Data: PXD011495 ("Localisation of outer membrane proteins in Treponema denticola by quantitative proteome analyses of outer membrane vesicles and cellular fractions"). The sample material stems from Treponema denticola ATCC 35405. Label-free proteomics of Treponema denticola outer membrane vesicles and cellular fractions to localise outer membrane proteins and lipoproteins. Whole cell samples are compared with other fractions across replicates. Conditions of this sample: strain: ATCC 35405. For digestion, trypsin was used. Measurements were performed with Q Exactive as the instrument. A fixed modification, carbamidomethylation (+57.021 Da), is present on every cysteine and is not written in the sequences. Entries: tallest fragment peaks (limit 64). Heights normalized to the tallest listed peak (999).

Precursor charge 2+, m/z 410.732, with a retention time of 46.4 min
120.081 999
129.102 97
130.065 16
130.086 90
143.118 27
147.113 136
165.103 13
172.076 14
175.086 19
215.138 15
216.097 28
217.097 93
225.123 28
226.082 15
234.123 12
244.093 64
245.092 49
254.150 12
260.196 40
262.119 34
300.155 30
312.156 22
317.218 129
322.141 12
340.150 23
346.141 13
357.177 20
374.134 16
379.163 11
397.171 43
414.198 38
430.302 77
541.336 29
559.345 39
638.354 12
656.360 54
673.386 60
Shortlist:
* FNELGLK, 0.99
Chemical formula: C38H61N9O11
Monoisotopic mass: 819.4491 Da
Intensity explained: 85%
Bonds covered: 6 of 6
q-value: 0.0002
Organism: Treponema denticola
Measured neutral mass: 819.449 Da
Residues the ladder does not order: none
Ion assignments:
- 120.081: immonium F
- 129.102: y1-18
- 130.086: y1-17
- 147.113: y1
- 216.097: int NE-28
- 226.082: int NE-18
- 234.123: a2
- 244.093: int NE
- 245.092: b2-17
- 260.196: y2
- 262.119: b2
- 300.155: int ELG
- 317.218: y3
- 357.177: int NEL
- 374.134: b3-17
- 414.198: int NELG
- 430.302: y4
- 541.336: y5-18
- 559.345: y5
- 656.360: y6-17
- 673.386: y6